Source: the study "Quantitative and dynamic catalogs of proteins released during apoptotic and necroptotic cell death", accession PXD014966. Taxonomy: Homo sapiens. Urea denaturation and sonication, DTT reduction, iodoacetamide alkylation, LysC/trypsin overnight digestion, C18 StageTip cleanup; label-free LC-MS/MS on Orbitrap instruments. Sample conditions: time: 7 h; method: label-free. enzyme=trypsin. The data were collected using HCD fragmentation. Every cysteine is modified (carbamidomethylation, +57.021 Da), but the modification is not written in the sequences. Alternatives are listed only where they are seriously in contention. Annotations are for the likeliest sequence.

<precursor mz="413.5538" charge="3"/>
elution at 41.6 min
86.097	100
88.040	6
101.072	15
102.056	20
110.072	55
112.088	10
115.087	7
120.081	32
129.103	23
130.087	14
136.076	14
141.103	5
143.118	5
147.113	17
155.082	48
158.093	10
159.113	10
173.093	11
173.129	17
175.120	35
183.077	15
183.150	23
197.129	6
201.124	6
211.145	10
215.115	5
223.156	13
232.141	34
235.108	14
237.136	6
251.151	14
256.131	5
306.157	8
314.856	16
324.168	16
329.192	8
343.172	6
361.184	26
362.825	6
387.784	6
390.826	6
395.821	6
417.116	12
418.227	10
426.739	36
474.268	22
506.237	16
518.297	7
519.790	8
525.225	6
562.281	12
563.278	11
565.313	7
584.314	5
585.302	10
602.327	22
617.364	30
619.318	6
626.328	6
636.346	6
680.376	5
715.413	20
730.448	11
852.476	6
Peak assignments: 175.120 is y1 +R, 232.141 is y2 +G, 361.184 is y3 +E, 474.268 is y4 +L, 602.327 is y5 +Q, 715.413 is y6 +I, 852.476 is y7 +H, 426.739 is y7^2, 519.790 is y9^2 +SV, 158.093 is y1-17, 215.115 is y2-17, 343.172 is y3-18, 584.314 is y5-18, 585.302 is y5-17, 418.227 is y7-17^2, 183.077 is b2-18, 506.237 is b5-18, 619.318 is b6-18, 102.056 is a1, 173.093 is a2, 223.156 is internal HI-28, 237.136 is internal VH, 251.151 is internal HI, 306.157 is internal SVH-18, 324.168 is internal SVH, 86.097 is imm(L/I), 101.072 is imm(Q), 110.072 is imm(H), 112.088 is imm(R-17)
Ranking:
#1 EASVHIQLEGR	99%
Molecular formula: C52H87N17O18 | Error: -1.6 ppm | Protein match: Integrin alpha-4 (ITGA4, P13612) | Protein's organism: Homo sapiens | Observed mass: 1237.640 Da | Order not fixed by the main ion series: E1-A2, S3-V4